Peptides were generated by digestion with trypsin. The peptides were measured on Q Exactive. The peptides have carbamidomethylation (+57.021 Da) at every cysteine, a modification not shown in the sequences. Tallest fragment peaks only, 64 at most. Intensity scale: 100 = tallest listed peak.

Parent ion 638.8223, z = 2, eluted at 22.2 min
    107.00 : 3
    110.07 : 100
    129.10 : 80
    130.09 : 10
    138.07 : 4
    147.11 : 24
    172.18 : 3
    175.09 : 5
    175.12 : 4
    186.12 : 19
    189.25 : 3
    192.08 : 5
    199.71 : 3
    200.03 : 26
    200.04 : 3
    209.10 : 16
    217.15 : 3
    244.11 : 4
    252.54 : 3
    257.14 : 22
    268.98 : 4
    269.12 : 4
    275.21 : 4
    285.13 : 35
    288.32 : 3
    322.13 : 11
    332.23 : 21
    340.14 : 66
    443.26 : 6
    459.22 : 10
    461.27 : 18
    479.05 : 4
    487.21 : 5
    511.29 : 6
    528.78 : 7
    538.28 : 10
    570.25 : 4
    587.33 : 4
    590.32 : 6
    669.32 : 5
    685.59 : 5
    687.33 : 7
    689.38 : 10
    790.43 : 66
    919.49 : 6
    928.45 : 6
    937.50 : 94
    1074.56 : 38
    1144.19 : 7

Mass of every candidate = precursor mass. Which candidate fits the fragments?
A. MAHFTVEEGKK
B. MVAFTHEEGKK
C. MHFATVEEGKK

A, namely MAHFTVEEGKK. b and y ion matches: 12 for A, 6 for B and 9 for C.

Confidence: high, 99%
Assigned peaks:
110.07 → immonium H
129.10 → y1-H2O
130.09 → y1-NH3
147.11 → y1
175.09 → a2
186.12 → internal-GK
209.10 → internal-AH
257.14 → internal-HF-CO
275.21 → y2
285.13 → internal-HF
322.13 → b3-H2O
332.23 → y3
340.14 → b3
443.26 → y4-H2O
459.22 → a4
461.27 → y4
487.21 → b4
528.78 → y9-H2O 2+
570.25 → b5-H2O
590.32 → y5
669.32 → b6-H2O
687.33 → b6
689.38 → y6
790.43 → y7
919.49 → y8-H2O
937.50 → y8
1074.56 → y9